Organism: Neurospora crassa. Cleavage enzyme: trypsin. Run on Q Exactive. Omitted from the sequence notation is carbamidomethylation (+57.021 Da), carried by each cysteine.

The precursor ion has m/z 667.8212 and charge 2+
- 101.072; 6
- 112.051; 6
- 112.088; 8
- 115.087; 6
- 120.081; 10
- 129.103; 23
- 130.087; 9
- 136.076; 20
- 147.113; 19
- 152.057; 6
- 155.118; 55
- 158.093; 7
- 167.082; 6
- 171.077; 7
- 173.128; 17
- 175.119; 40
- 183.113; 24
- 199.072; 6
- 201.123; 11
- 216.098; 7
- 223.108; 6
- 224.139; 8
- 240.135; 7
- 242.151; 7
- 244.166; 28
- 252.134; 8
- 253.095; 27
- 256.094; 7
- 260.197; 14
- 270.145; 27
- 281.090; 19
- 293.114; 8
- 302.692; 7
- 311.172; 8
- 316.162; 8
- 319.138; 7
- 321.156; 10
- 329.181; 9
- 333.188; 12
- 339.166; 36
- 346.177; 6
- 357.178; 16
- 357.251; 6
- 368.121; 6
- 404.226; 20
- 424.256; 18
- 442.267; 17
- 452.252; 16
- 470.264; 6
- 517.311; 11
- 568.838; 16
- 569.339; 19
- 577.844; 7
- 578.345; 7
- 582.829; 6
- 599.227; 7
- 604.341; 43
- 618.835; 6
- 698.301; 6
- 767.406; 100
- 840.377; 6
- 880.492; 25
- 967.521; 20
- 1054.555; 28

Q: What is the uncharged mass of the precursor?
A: With 1.00728 as the proton mass, (m/z − 1.00728) × 2 = 1333.628 Da.

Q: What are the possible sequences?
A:
- S(ph)ISSIYSLASAR (confidence 0.98)

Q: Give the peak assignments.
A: 112.088: immonium R-17, 136.076: immonium Y, 158.093: y1-17, 173.128: int(IS-28), 175.119: y1, 183.113: b2-98, 201.123: int(IS), 253.095: a2, 270.145: b3-98, 281.090: b2, 316.162: y3-17, 333.188: y3, 357.178: b4-98, 368.121: b3, 404.226: y4, 470.264: b5-98, 517.311: y5, 604.341: y6, 618.835: precursor-98^2, 767.406: y7, 880.492: y8, 967.521: y9, 1054.555: y10